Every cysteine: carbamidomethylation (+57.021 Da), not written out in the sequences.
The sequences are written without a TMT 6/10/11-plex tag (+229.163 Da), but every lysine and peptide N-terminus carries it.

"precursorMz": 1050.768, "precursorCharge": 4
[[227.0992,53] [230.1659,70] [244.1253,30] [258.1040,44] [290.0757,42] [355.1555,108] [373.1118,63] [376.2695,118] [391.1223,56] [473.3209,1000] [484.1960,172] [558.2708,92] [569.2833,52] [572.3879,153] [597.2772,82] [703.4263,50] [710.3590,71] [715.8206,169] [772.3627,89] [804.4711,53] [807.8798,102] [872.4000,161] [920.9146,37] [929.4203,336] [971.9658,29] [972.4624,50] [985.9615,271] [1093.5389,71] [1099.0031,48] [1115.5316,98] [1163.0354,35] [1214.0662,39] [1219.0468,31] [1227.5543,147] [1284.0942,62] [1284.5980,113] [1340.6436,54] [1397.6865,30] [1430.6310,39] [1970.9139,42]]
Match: EERGEAVDEGEIAENLPEQEILIQSVCETMVPK, almost certain, 99%
Modifications: only the fixed ones; Elemental formula: C173[13C]8H297N43[15N]2O64S2; Calculated monoisotopic mass: 4199.1020 Da; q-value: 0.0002; From protein: Cytoplasmic dynein 1 heavy chain 1 (Dync1h1, Q9JHU4); Protein positions: 2114-2146; Organism: Mus musculus; Observed mass: 4199.043 Da; Residues the ladder does not order: E1-D8, E9-E11, P17-E18, I23-V26, C27-E28
Ions assigned:
[[227.0992,53](int(PE)) [230.1659,70](cleaved tag) [244.1253,30](?) [258.1040,44](int(EQ)) [290.0757,42](int(CE)) [355.1555,108](int(PEQ)) [373.1118,63](int(CET-H2O)) [376.2695,118](y1) [391.1223,56](int(CET)) [473.3209,1000](y2) [484.1960,172](int(PEQE)) [558.2708,92](b8 2+) [569.2833,52](?) [572.3879,153](y3) [597.2772,82](int(PEQEI)) [703.4263,50](y4) [710.3590,71](int(PEQEIL)) [715.8206,169](b11 2+) [772.3627,89](b12 2+) [804.4711,53](y5) [807.8798,102](b13 2+) [872.4000,161](b14 2+) [920.9146,37](b15-NH3 2+) [929.4203,336](b15 2+) [971.9658,29](?) [972.4624,50](?) [985.9615,271](b16 2+) [1093.5389,71](y7) [1099.0031,48](b18 2+) [1115.5316,98](b8) [1163.0354,35](b19 2+) [1214.0662,39](?) [1219.0468,31](b20-NH3 2+) [1227.5543,147](b20 2+) [1284.0942,62](b21 2+) [1284.5980,113](b21 2+ M+1) [1340.6436,54](b22 2+) [1397.6865,30](?) [1430.6310,39](b11) [1970.9139,42](b16)]

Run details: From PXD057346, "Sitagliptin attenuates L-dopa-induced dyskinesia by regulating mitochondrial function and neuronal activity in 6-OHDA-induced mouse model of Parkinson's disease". Derived from Mus musculus. Conditions of this sample: run type: fraction series; material: striatum; mixed conditions: vehicle + L-dopa and sitagliptin + L-dopa; fraction: fraction 05. Protein cleavage by trypsin. Peptides were fragmented with HCD and the spectra were recorded on Orbitrap Exploris 240.